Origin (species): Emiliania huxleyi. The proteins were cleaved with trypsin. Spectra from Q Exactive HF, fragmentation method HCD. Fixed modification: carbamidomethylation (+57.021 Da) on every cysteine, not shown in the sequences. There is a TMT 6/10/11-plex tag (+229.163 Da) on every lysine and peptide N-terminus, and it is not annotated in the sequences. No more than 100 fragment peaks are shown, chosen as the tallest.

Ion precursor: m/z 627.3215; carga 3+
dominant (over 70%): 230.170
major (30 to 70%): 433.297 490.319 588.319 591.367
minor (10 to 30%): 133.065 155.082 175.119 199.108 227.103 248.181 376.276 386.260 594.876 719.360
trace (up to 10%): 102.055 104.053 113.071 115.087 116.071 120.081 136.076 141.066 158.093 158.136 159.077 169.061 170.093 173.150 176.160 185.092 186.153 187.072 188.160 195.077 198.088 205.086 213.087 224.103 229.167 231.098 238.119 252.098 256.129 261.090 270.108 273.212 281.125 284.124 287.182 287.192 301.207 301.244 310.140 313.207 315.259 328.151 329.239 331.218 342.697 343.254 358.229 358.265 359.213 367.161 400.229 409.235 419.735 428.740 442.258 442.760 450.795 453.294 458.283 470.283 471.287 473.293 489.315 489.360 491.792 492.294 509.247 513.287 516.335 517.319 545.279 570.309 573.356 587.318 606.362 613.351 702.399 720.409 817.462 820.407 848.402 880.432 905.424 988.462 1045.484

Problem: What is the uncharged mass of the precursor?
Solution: 1878.943 Da, obtained as 3 × (m/z − 1.00728).

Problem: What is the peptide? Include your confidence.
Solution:
* GVSDMEGTGPETGGK (prob. 0.99)

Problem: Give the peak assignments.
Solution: 230.170 (intact tag) | 490.319 (y3) | 588.319 (b4) | 591.367 (y4) | 433.297 (y2) | 376.276 (y1) | 227.103 (int PE) | 199.108 (int PE-CO) | 155.082 (int GP) | 719.360 (b5) | 386.260 (b2) | 848.402 (b6) | 287.192 (b1) | 702.399 (y5-H2O) | 169.061 (int EG-H2O) | 400.229 (y6-H2O(2+)) | 102.055 (imm(E)) | 284.124 (int GPE) | 141.066 (int GT-H2O) | 104.053 (imm(M)) | 473.293 (b3) | 905.424 (b7) | 213.087 (int ET-H2O) | 358.265 (a2) | 720.409 (y5) | 328.151 (int PET) | 817.462 (y6) | 310.140 (int PET-H2O) | 159.077 (int GT) | 570.309 (b4-H2O) | 820.407 (a6) | 256.129 (int TGP) | 409.235 (y6(2+)) | 187.072 (int EG) | 573.356 (y4-H2O) | 1045.484 (b9-H2O) | 287.182 (y4-H2O(2+)) | 988.462 (b8-H2O) | 261.090 (int ME) | 231.098 (int ET) | 238.119 (int TGP-H2O) | 428.740 (y7-H2O(2+))

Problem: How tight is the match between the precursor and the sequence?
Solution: The expected m/z is 627.3206, making the error +1.5 ppm.

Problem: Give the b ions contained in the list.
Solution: b1, b2, b3, b4, b5, b6 and b7.

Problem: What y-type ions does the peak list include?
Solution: y1, y2, y3, y4, y5 and y6.

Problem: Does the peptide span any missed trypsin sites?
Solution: No.